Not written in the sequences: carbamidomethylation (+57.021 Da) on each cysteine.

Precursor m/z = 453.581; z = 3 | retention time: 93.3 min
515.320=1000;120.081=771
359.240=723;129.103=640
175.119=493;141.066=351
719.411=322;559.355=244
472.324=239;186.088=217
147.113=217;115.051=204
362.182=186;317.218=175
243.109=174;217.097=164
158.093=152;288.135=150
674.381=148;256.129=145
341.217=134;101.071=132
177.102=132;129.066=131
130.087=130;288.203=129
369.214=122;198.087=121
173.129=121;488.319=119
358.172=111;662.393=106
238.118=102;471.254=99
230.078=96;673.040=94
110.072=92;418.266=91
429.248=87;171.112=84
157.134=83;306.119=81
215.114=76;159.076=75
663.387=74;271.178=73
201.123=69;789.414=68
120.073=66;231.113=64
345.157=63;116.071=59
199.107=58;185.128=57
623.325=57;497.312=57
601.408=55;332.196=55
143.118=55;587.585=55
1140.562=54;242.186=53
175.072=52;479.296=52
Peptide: IKNDVDDSLALR
Reliability: confident, 99%
Elemental formula: C57H99N17O21; Calculated monoisotopic mass: 1357.7201 Da; Share of listed intensity explained: 25%; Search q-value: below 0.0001; Protein: Succinate dehydrogenase iron-sulfur subunit (L490_3451, A0ABR4RIG5); Observed mass: 1357.721 Da; Order not fixed by the main ion series: N3-D4
Peak identities: 158.093 y1-NH3, 175.119 y1, 242.186 b2, 271.178 y2-NH3, 288.203 y2, 358.172 int. KND, 359.240 y3, 471.254 b4, 472.324 y4, 559.355 y5, 623.325 y11²⁺, 674.381 y6, 789.414 y7
Likely interfering peptide: GGAGFPTGLK/2 at m/z 452.75, with 115.051 b2, 147.113 y1, 186.088 b3, 243.109 b4, 317.218 y3, 418.266 y4, 515.320 y5, 719.411 y7

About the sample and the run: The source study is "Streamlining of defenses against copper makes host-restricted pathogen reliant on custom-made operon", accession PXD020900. Sample from Bordetella bronchiseptica. Recorded for this sample: material: cells; medium: Stainer-Scholte medium. Proteins were subjected to digestion with trypsin. The instrument used was Q Exactive.